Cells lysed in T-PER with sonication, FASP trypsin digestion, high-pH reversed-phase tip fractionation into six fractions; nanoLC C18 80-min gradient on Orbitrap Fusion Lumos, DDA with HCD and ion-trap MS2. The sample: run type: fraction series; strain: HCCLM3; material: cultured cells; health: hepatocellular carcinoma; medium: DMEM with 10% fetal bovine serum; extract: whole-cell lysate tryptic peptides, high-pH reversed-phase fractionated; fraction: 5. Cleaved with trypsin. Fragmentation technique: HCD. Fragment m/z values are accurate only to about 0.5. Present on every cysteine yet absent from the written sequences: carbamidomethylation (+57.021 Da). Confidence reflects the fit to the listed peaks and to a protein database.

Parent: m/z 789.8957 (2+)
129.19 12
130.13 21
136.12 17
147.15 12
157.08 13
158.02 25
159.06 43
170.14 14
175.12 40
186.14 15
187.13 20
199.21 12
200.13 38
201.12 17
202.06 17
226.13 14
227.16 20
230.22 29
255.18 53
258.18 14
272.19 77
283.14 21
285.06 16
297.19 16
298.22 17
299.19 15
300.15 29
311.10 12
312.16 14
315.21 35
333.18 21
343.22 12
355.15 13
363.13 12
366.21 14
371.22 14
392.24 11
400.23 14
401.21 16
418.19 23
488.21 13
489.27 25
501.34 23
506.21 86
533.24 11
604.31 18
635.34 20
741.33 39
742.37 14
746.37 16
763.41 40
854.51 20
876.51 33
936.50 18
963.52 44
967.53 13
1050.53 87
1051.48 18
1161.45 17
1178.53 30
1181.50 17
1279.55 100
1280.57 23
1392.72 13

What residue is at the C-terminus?
Arginine, symbol R.

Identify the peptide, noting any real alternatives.
WLTQSSIQEPSFR, 0.99

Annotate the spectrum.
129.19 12 unknown
130.13 21 unknown
136.12 17 unknown
147.15 12 unknown
157.08 13 y1-H2O
158.02 25 y1-NH3
159.06 43 unknown
170.14 14 unknown
175.12 40 y1
186.14 15 unknown
187.13 20 unknown
199.21 12 unknown
200.13 38 unknown
201.12 17 unknown
202.06 17 unknown
226.13 14 unknown
227.16 20 unknown
230.22 29 unknown
255.18 53 unknown
258.18 14 unknown
272.19 77 a2
283.14 21 unknown
285.06 16 unknown
297.19 16 unknown
298.22 17 unknown
299.19 15 unknown
300.15 29 b2
311.10 12 unknown
312.16 14 unknown
315.21 35 unknown
333.18 21 unknown
343.22 12 unknown
355.15 13 unknown
363.13 12 unknown
366.21 14 unknown
371.22 14 unknown
392.24 11 y3-NH3
400.23 14 unknown
401.21 16 b3
418.19 23 unknown
488.21 13 unknown
489.27 25 y4-NH3
501.34 23 a4
506.21 86 y4
533.24 11 unknown
604.31 18 unknown
635.34 20 y5
741.33 39 unknown
742.37 14 unknown
746.37 16 y6-NH3
763.41 40 y6
854.51 20 unknown
876.51 33 y7
936.50 18 unknown
963.52 44 y8
967.53 13 unknown
1050.53 87 y9
1051.48 18 y9 iso1
1161.45 17 unknown
1178.53 30 y10
1181.50 17 unknown
1279.55 100 y11
1280.57 23 y11 iso1
1392.72 13 y12